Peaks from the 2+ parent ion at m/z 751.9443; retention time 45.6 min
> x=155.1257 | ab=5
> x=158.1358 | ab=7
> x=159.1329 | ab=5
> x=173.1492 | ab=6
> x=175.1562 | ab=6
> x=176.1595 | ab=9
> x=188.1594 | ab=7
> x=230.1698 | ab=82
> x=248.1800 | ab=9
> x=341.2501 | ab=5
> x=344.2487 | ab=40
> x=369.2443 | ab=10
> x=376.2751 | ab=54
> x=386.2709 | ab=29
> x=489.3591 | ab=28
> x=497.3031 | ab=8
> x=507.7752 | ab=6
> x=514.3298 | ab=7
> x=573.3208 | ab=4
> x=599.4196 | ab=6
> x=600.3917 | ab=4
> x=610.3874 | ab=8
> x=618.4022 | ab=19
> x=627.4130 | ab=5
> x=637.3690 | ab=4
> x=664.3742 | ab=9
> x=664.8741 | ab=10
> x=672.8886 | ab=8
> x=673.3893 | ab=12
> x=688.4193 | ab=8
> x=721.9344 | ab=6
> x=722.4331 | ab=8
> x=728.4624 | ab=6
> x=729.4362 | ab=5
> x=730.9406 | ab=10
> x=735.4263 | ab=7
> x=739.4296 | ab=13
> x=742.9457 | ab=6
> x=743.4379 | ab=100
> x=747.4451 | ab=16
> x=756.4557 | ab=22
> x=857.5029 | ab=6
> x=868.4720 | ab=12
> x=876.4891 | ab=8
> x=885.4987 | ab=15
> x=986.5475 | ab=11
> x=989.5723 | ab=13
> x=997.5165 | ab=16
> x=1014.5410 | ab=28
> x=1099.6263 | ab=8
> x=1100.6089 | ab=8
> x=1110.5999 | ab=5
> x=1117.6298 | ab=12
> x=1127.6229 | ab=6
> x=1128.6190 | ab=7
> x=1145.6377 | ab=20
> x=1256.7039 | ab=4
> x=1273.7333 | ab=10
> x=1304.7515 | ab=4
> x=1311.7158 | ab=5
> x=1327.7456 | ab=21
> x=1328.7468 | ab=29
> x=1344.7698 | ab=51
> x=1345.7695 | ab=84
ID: [TMT6plex]-RQLEEEIK[TMT6plex]
Probability: 0.99
Chemical formula: C60[13C]8H117N15[15N]2O20
Theoretical neutral mass: 1501.8870 Da
Share of listed intensity explained: 58%
Bond coverage: 7 of 7
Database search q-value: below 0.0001
Neutral mass: 1501.874 Da
Order not shown by the fragments: none
Labelled peaks: 376.28 is y(1), 489.36 is y(2), 618.40 is y(3), 747.45 is y(4), 876.49 is y(5), 989.57 is y(6), 1117.63 is y(7), 386.27 is b(1), 514.33 is b(2), 627.41 is b(3), 756.46 is b(4), 885.50 is b(5), 1014.54 is b(6), 507.78 is b(6)++, 1127.62 is b(7), 600.39 is y(3)-H2O, 729.44 is y(4)-H2O, 1099.63 is y(7)-H2O, 1100.61 is y(7)-NH3, 497.30 is b(2)-NH3, 610.39 is b(3)-NH3, 739.43 is b(4)-NH3, 868.47 is b(5)-NH3, 997.52 is b(6)-NH3, 1110.60 is b(7)-NH3, 599.42 is a(3), 728.46 is a(4), 857.50 is a(5), 986.55 is a(6), 742.95 is precursor-H2O++, 743.44 is precursor-NH3++, 230.17 is intact tag, 1128.62 is b(7) 13C

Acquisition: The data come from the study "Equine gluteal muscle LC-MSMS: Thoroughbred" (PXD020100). The sample under study is from Equus caballus. Digestion was done with trypsin. Instrument of acquisition: Q Exactive HF.